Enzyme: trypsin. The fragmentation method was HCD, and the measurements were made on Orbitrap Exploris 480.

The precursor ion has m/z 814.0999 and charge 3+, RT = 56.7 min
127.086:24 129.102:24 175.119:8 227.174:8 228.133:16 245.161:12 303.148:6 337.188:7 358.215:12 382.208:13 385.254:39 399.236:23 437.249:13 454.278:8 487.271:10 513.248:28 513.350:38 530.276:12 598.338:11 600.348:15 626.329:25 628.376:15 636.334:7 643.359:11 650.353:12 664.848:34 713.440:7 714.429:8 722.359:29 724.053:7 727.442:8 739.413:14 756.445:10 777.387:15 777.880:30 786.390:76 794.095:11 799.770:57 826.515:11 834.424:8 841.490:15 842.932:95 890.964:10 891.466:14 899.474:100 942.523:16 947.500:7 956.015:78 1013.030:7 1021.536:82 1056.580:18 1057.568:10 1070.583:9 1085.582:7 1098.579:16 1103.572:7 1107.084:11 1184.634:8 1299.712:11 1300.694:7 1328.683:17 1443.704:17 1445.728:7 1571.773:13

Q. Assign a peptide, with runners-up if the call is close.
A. AGVK[+43.0058]MILIQDGSQNTNVDKPLR
Estimated probability: 90%

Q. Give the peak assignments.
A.
y1	175.119
y3	385.254
y4	513.350
y5	628.376
y6	727.442
y7	841.490
y8	942.523
y9	1056.580
y10	1184.634
y11²⁺	636.334
y12	1328.683
y12²⁺	664.848
y13	1443.704
y13²⁺	722.359
y14	1571.773
y14²⁺	786.390
y15²⁺	842.932
y16²⁺	899.474
y17²⁺	956.015
y18²⁺	1021.536
y19²⁺	1107.084
b3	228.133
b4	399.236
b5	530.276
b6	643.359
b7	756.445
y14-H2O²⁺	777.387
y14-NH3²⁺	777.880
y15-NH3²⁺	834.424
y16-NH3²⁺	890.964
y17-NH3²⁺	947.500
y18-NH3²⁺	1013.030
y19-NH3²⁺	1098.579
b4-NH3	382.208
b5-NH3	513.248
b6-NH3	626.329
b7-NH3	739.413
int(IL)	227.174
int(K[+43.0058]M)	303.148
int(MIL)	358.215
y16-NH3²⁺ iso1	891.466

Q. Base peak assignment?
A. The m/z 899.474 peak is y16²⁺, meaning the last 16 residues (LIQDGSQNTNVDKPLR), charge 2+.

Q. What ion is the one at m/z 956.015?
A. Ion y17²⁺ is the peak at m/z 956.015: the last 17 residues (ILIQDGSQNTNVDKPLR), charge 2+.

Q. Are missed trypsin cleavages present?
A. The peptide contains none.

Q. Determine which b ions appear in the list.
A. b3, b4, b5, b6 and b7.